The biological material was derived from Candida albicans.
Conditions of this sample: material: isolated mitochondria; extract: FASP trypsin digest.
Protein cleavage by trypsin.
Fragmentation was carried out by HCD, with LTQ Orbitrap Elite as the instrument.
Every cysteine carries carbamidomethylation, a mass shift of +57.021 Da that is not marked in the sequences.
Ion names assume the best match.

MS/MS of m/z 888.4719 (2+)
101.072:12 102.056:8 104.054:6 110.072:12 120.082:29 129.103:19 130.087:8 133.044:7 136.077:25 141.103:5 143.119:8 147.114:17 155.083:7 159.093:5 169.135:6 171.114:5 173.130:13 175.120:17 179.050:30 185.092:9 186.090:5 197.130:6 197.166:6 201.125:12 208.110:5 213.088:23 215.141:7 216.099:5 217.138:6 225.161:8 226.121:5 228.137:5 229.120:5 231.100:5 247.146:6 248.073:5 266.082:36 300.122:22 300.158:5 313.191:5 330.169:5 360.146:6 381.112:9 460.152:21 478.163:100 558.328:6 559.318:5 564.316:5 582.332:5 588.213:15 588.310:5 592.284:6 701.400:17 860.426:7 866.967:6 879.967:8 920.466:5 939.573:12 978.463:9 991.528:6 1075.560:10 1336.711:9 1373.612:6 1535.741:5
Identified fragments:
175.120  y1
588.310  y5
701.400  y6
171.114  b2
1075.560  b10
143.119  a2
879.967  precursor-NH3++
120.082  imm. F
Assignment: IGPAEILPFDINPTTR + a sodium ion in place of a proton (+21.982 Da) (site open)
Confidence: 40%
Alternatives: none
Neutral mass: 1774.929 Da